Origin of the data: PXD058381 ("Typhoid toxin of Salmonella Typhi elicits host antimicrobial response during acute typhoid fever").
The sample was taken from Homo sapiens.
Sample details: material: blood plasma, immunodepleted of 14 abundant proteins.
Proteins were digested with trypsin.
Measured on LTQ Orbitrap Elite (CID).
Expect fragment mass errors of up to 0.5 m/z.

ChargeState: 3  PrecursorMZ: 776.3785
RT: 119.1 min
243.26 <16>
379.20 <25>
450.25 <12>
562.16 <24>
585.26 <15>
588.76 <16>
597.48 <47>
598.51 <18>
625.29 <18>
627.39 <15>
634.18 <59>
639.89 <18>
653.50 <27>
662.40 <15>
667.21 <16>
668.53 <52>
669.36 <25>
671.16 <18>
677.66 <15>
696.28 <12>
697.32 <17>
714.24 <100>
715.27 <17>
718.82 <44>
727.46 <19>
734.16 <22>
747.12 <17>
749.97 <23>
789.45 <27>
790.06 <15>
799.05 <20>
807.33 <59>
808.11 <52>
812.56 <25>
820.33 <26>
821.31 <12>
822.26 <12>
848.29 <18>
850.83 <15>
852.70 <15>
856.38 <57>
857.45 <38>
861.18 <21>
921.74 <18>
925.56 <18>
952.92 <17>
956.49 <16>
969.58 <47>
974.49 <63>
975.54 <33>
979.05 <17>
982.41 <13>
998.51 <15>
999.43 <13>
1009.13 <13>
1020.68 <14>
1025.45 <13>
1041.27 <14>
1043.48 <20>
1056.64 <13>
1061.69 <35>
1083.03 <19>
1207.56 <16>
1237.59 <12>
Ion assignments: 379.20 (y3), 450.25 (y4), 597.48 (y5), 668.53 (y6), 856.38 (y8), 969.58 (y9), 1056.64 (y10), 585.26 (y11^2), 634.18 (y12^2), 677.66 (y13^2), 734.16 (y14^2), 807.33 (y15^2), 714.24 (b6), 974.49 (b8), 1061.69 (b9), 696.28 (b6-18), 697.32 (b6-17), 956.49 (b8-18), 1043.48 (b9-18), 627.39 (b11-18^2), 727.46 (b13-18^2), 598.51 (y5 13C), 669.36 (y6 13C), 715.27 (b6 13C), 857.45 (y8 13C), 975.54 (b8 13C)
Shortlist:
#1 (fo)-NDNDNIFLSPLSISTAFAMTK | 80%
Neutral mass: 2326.114 Da